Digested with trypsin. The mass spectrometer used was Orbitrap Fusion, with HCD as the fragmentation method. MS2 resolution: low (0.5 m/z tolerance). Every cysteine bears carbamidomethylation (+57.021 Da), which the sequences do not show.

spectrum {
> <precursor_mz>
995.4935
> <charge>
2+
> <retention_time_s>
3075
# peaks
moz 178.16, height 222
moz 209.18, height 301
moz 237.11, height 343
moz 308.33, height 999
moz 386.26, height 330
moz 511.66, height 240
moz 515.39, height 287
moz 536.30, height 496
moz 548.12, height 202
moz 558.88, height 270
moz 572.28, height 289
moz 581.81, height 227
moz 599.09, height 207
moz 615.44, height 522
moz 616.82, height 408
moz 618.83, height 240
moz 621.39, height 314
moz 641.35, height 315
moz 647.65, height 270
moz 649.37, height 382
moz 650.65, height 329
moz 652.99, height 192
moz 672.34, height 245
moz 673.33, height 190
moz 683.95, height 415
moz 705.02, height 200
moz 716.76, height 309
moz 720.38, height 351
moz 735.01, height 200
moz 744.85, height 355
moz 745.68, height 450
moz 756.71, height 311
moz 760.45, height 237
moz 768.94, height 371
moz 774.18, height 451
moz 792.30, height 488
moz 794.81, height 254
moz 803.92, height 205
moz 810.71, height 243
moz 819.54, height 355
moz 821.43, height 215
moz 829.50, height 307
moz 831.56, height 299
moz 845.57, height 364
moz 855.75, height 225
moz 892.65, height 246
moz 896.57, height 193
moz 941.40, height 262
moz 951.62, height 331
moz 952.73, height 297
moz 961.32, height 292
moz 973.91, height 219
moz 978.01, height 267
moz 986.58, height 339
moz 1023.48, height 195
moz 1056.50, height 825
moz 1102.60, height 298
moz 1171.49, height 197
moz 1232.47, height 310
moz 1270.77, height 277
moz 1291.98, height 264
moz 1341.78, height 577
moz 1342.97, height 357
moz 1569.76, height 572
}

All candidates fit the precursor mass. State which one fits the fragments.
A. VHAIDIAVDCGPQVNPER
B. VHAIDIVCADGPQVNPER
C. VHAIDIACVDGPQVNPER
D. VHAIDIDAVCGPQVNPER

Choice A, VHAIDIAVDCGPQVNPER.

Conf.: confident, 99%
What each peak is:
209.18	a2
237.11	b2
308.33	b3
515.39	y4
536.30	b5
621.39	a6
649.37	b6
720.38	b7
819.54	b8
821.43	y7-H2O
896.57	y8
986.58	precursor-H2O++
1056.50	y9
1171.49	y10
1270.77	y11
1341.78	y12
1342.97	y12 M+1
1569.76	y14